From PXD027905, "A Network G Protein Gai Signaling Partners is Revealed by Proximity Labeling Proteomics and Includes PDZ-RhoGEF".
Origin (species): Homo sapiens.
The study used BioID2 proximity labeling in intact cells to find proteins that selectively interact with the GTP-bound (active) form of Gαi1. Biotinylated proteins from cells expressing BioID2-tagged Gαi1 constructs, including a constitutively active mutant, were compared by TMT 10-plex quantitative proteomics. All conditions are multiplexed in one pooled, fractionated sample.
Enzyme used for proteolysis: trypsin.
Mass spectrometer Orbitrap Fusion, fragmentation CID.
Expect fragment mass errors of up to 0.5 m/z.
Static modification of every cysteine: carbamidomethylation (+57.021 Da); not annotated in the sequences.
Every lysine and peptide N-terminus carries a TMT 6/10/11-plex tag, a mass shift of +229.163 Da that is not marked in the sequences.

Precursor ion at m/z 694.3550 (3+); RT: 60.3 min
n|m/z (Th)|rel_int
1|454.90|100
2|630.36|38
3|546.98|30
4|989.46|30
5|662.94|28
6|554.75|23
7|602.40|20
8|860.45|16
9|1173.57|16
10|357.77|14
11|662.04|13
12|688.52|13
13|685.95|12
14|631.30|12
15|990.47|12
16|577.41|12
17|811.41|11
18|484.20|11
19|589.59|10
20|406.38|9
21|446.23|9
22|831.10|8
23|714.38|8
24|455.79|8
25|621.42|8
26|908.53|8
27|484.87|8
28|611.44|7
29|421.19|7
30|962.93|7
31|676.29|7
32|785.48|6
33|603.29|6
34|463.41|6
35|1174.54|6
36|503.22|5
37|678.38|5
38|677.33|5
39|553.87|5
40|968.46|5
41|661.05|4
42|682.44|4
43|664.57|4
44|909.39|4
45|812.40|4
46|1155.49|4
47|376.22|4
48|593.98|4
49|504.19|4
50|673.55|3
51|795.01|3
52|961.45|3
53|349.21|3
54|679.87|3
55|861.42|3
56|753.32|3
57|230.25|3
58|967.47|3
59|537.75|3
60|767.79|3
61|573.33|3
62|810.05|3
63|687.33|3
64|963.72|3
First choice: ESTPSEEPSPPHNSK - 99%
Mods: only the fixed ones
Molecular formula: C83[13C]8H143N21[15N]2O32
Calculated mass: 2080.0479 Da
Explained intensity: 54%
Source protein: Rho GTPase-activating protein 21 (ARHGAP21, Q5T5U3)
Protein's organism: Homo sapiens
Measured neutral mass: 2080.043 Da
Residues whose order the peaks leave open: E1-S2, P4-E6, P8-S9
Interpreted peaks: 376.22 y1, 463.41 y2, 577.41 y3, 714.38 y4, 357.77 y4++, 811.41 y5, 406.38 y5++, 908.53 y6, 454.90 y6++, 546.98 y8++, 611.44 y9++, 767.79 y12++, 446.23 b2, 860.45 b6, 989.46 b7, 1173.57 b9, 602.40 y9-H2O++, 1155.49 b9-H2O, 688.52 precursor-H2O+++, 812.40 y5 isotope, 861.42 b6 isotope, 909.39 y6 isotope, 990.47 b7 isotope, 1174.54 b9 isotope